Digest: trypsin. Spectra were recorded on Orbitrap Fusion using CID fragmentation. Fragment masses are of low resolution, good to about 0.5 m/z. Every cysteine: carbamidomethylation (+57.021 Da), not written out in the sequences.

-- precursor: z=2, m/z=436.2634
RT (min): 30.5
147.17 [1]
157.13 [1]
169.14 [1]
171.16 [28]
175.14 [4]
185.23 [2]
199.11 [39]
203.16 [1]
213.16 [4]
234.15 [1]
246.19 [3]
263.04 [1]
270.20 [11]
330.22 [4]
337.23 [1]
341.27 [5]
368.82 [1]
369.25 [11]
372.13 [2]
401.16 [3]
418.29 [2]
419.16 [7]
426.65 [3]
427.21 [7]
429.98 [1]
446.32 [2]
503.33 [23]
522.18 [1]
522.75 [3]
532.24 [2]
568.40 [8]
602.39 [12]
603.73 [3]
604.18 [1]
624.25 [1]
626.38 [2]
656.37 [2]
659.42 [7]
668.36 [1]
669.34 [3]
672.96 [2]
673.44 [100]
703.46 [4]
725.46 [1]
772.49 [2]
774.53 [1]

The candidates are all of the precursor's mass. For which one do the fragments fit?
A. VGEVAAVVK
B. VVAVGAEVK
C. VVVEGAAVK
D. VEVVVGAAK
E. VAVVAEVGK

Option B. Match counts for b and y ions: 6 for A, 14 for B, 9 for C, 4 for D and 9 for E.

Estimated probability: 99%
Fragment assignments: 147.17 (y1), 171.16 (a2), 199.11 (b2), 246.19 (y2), 270.20 (b3), 341.27 (a4), 369.25 (b4), 427.21 (prec-H2O++), 503.33 (y5), 602.39 (y6), 626.38 (b7), 673.44 (y7), 725.46 (b8), 772.49 (y8)